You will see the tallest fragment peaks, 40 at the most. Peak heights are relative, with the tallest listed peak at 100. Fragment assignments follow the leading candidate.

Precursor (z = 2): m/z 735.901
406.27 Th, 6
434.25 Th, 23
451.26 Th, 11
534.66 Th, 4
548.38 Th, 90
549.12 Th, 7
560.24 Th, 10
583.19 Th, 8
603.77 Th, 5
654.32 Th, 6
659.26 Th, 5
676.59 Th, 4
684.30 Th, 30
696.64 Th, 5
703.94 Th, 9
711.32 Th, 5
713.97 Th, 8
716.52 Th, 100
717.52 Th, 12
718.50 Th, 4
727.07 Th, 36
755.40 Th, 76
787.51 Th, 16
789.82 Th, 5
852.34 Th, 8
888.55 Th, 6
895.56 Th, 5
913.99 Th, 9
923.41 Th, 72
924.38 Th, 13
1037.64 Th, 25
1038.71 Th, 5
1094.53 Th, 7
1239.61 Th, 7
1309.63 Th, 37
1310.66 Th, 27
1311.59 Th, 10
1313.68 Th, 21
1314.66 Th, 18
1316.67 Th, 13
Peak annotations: 406.27 is a(1); 434.25 is b(1); 451.26 is y(1); 548.38 is y(2); 583.19 is b(2); 684.30 is b(3); 716.52 is y(4); 717.52 is y(4) isotope; 727.07 is precursor-H2O++; 755.40 is b(4); 787.51 is y(5); 852.34 is b(5); 888.55 is y(6); 895.56 is a(6); 923.41 is b(6); 924.38 is b(6) isotope; 1037.64 is y(7); 1038.71 is y(7) isotope
Best candidate: (+304.21)-EC(+45.99)TAPAPK(+304.21)
How sure: near certain
Chemical formula: C51[13C]14H109N11[15N]4O18S2
Theoretical neutral mass: 1469.7868 Da
Intensity explained: 70%
Backbone bonds with an ion: 7 of 7
Protein match: Netrin receptor UNC5C (UNC5C, O95185)
Protein positions: 339-346
Protein's organism: Homo sapiens
Neutral mass: 1469.787 Da

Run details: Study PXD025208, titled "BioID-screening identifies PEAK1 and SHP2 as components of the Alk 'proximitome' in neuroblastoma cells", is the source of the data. organism=Homo sapiens. Experimental condition: strain: neuroblastoma cell line expressing inducible ALK-BirA*; material: cells; extract: streptavidin pull-down of biotinylated proteins. Digestion enzyme: trypsin. Acquisition: CID on Orbitrap Fusion Lumos. Expect fragment mass errors of up to 0.5 m/z.